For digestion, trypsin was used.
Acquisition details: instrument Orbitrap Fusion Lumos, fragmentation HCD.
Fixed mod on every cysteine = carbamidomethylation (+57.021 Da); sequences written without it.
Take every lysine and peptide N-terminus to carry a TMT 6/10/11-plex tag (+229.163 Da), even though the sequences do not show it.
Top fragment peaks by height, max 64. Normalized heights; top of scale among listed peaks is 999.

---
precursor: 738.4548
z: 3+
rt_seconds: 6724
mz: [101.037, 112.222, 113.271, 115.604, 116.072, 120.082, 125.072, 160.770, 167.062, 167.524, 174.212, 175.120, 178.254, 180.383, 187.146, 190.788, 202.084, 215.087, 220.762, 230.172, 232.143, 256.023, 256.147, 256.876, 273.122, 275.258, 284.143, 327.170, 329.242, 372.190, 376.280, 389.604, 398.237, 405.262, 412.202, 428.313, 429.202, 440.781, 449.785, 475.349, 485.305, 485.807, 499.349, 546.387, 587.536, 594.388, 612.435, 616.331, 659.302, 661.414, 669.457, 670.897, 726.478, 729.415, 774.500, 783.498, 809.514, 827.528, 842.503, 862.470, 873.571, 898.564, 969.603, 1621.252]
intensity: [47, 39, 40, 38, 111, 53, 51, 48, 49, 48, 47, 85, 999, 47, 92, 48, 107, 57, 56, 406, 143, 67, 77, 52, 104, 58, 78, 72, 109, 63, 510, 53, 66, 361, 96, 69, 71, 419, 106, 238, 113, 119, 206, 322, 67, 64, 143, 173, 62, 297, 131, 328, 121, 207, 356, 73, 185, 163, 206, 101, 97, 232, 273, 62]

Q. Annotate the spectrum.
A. 230.172 intact tag, 273.122 int. SNA, 329.242 b1, 372.190 int. AVSN, 376.280 y1, 428.313 b2, 475.349 y2, 499.349 b3, 546.387 y3, 612.435 b4, 661.414 y4, 669.457 b5, 726.478 b6, 774.500 y5, 809.514 b7-H2O, 827.528 b7, 873.571 y6, 898.564 b8, 969.603 b9

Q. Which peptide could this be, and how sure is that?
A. VVALGGTAAVSNAVIDAVK (0.99)

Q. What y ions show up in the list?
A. y1, y2, y3, y4, y5 and y6.